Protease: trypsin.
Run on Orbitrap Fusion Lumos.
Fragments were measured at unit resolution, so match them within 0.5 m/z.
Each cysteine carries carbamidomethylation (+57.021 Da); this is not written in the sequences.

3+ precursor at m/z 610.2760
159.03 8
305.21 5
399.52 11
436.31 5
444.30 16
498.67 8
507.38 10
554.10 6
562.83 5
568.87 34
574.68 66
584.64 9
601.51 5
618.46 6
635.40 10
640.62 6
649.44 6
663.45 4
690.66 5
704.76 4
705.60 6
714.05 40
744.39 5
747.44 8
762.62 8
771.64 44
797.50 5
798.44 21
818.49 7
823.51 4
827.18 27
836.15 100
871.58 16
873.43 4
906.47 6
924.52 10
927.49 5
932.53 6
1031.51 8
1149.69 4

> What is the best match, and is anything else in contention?
1. SAEDTRNQEYQAMSAK (near certain)

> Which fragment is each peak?
m/z 159.03: b2
m/z 305.21: y3
m/z 436.31: y4
m/z 507.38: y5
m/z 635.40: y6
m/z 663.45: y11++
m/z 714.05: y12++
m/z 771.64: y13++
m/z 797.50: b14-H2O++
m/z 798.44: y7
m/z 827.18: y14-H2O++
m/z 836.15: y14++
m/z 871.58: y15++
m/z 927.49: y8
m/z 1031.51: b9

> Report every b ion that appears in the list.
b2 and b9.

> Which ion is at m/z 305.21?
At m/z 305.21: y3, corresponding to the last 3 residues (SAK), charge 1+.

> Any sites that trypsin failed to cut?
Number missed: 1, directly after R6.